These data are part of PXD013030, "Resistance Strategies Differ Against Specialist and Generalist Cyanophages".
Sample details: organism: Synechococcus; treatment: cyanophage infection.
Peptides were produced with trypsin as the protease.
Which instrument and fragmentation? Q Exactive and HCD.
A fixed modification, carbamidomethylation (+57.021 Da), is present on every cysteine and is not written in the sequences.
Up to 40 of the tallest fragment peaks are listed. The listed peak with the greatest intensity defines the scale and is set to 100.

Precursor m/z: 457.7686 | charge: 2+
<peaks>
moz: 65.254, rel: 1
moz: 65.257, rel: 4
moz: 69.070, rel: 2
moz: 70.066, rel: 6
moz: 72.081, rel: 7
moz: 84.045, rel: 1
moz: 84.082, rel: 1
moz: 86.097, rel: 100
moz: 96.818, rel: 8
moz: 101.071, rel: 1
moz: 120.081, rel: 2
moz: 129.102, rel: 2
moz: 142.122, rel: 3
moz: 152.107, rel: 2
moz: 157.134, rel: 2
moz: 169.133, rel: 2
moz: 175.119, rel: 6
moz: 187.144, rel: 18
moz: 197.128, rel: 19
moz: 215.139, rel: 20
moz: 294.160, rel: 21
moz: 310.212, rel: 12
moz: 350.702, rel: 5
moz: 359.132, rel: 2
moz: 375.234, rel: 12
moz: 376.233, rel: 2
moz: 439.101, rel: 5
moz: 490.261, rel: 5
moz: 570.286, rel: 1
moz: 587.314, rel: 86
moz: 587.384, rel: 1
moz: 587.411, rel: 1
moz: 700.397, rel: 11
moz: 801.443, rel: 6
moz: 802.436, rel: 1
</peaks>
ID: LTIPDTVR
ID confidence: near certain, 99%
Modifications: none; Formula: C40H71N11O13; Theoretical neutral mass: 913.5233 Da; Share of listed intensity explained: 88%; Backbone bonds with an ion: 6 of 7; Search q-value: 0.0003; Neutral mass: 913.523 Da; Stretches of unproven order: T6-V7
Explained peaks: 175.119 [y1], 375.234 [y3], 490.261 [y4], 587.314 [y5], 294.160 [y5²⁺], 700.397 [y6], 350.702 [y6²⁺], 801.443 [y7], 215.139 [b2], 570.286 [y5-NH3], 197.128 [b2-H2O], 310.212 [b3-H2O], 187.144 [a2], 70.066 [immonium P], 72.081 [immonium V], 86.097 [immonium L/I]